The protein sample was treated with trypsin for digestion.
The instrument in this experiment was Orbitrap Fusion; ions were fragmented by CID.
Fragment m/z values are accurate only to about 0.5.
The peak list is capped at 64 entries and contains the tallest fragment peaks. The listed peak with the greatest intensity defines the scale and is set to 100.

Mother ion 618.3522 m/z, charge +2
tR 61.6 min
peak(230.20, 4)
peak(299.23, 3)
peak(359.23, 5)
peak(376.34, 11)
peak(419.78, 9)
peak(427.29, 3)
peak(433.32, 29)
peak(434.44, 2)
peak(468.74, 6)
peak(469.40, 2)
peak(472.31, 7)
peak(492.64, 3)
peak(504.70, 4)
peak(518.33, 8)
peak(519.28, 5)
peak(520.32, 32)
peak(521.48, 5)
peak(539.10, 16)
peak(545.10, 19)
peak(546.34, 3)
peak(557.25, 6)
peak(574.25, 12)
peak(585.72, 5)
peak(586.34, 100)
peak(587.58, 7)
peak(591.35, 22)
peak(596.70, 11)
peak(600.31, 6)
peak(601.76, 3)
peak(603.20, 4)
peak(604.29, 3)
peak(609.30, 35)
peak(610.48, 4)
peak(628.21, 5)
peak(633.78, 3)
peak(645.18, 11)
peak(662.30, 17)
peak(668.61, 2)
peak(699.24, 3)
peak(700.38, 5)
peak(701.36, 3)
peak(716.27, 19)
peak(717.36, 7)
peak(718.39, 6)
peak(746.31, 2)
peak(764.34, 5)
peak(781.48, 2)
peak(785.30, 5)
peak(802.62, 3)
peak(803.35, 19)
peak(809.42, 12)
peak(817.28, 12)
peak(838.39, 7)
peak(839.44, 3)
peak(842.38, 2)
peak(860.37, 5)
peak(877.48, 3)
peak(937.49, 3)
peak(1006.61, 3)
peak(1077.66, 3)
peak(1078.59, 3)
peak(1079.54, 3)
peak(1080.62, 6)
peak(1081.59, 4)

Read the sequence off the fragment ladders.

Precursor neutral mass is 1234.690 Da (m/z 618.3522, charge state 2+).

The y ladder begins at 19.018 (water plus a proton) and is read from the C-terminus:
y1 376.34: +357.32 = K(+229.16)
y2 433.32: +56.98 = G
y3 520.32: +87.00 = S
y4 591.35: +71.03 = A
y5 662.30: +70.95 = A
y6 809.42: +147.12 = F
y7 937.49: +128.07 = Q
Final y -> MH+: 298.21 = an open gap

b series read N-terminus first; origin at a proton (1.007):
b? 299.23: +298.22 = an open gap
b? 427.29: +128.06 = Q
b? 574.25: +146.96 = F
b? 645.18: +70.93 = A
b? 716.27: +71.09 = A
b? 803.35: +87.08 = S
b? 860.37: +57.02 = G
Remaining mass between the last b ion and MH+ - H2O: 357.32 = K(+229.16)

Putting the steps together: [gap 298.22]QFAASGK(+229.16). This is not a full sequence.

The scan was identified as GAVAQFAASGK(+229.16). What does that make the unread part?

GAVA weighs 298.164, for the gap of 298.22.
The whole peptide comes to 1234.687 Da, against 1234.690 measured.

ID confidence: confident, 99%
Fragment annotation:
299.23,b4
359.23,y1-NH3
376.34,y1
427.29,b5
433.32,y2
434.44,y2 M+1
504.70,y8^2
520.32,y3
521.48,y3 M+1
557.25,b6-NH3
574.25,b6
591.35,y4
609.30,parent-H2O^2
628.21,b7-NH3
645.18,b7
662.30,y5
699.24,b8-NH3
716.27,b8
717.36,b8 M+1
785.30,b9-H2O
803.35,b9
809.42,y6
842.38,b10-H2O
860.37,b10
937.49,y7